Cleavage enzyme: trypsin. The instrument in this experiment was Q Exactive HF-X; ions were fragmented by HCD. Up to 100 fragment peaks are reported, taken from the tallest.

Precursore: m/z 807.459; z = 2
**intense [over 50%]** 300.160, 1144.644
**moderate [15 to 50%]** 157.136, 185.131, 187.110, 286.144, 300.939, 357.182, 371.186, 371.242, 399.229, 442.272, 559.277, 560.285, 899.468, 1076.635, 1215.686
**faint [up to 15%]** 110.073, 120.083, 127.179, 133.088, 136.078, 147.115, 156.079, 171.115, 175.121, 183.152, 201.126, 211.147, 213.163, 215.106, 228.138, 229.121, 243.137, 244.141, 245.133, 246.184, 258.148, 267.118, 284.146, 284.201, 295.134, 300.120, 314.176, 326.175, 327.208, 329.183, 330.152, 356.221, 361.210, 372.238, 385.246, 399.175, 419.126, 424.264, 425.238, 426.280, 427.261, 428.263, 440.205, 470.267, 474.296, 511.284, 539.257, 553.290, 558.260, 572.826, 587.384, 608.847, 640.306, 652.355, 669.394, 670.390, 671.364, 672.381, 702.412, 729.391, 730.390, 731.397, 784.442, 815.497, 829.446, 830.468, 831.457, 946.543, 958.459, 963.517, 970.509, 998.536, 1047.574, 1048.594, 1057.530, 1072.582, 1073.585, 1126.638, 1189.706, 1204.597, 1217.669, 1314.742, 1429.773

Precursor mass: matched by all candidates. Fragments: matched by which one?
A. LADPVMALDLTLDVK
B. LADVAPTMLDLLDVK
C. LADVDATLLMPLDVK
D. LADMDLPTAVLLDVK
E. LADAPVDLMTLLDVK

Candidate B. Compare the matched b and y ions: 9 for A, 17 for B, 10 for C, 9 for D and 11 for E.

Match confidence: 0.99
Assigned peaks: 147.115 y1; 157.136 a2; 171.115 internal-VA; 185.131 b2; 187.110 internal-DV-CO; 201.126 internal-LD-CO; 215.106 internal-DV; 229.121 internal-LD; 245.133 internal-ML; 246.184 y2; 286.144 internal-ADV; 300.160 b3; 330.152 internal-PTM; 357.182 internal-ADVA; 361.210 y3; 399.229 b4; 442.272 a5; 470.267 b5; 474.296 y4; 572.826 y10++; 587.384 y5; 702.412 y6; 815.497 y7; 946.543 y8; 1126.638 y10-H2O; 1144.644 y10; 1215.686 y11; 1314.742 y12; 1429.773 y13